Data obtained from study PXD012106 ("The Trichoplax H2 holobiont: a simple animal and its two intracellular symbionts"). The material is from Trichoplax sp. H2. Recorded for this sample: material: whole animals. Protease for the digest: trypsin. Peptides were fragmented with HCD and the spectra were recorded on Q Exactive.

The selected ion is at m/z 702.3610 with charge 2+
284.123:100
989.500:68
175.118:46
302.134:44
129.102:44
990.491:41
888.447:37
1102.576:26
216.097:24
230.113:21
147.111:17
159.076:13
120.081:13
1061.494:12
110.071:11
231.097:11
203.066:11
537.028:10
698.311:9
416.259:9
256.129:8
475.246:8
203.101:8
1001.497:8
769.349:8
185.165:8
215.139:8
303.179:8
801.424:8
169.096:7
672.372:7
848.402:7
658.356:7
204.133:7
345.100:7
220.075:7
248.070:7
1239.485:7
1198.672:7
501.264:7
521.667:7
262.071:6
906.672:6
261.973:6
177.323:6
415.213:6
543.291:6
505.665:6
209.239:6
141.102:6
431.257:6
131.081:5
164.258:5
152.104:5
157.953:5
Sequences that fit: {"DSVLTSEQQIQR": "secure"}
Monoisotopic mass: 1402.7052 Da; Mass error: +1.6 ppm; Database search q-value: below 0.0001
Fragment ions: y1 at 175.118, b2 at 203.066, LT internal at 215.139, b3-18 at 284.123, b3 at 302.134, y2 at 303.179, b4 at 415.213, y3 at 416.259, y9-17^2 at 543.291, y5 at 672.372, y6 at 801.424, y7 at 888.447, y8 at 989.500, y9 at 1102.576